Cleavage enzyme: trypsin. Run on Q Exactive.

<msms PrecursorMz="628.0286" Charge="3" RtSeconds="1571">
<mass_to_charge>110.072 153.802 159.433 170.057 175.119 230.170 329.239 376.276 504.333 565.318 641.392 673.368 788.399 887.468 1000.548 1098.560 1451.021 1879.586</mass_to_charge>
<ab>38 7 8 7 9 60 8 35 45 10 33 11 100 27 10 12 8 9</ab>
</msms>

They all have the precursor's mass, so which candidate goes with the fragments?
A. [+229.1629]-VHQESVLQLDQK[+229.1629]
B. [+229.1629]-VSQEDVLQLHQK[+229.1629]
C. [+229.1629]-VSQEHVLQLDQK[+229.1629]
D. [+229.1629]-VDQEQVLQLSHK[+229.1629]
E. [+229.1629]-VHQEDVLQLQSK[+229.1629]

B

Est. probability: 0.99
Annotated peaks: {"788.399": "b5", "230.170": "whole tag", "504.333": "y2", "110.072": "H immonium", "376.276": "y1", "641.392": "y3", "887.468": "b6", "673.368": "b4", "1000.548": "b7", "329.239": "b1"}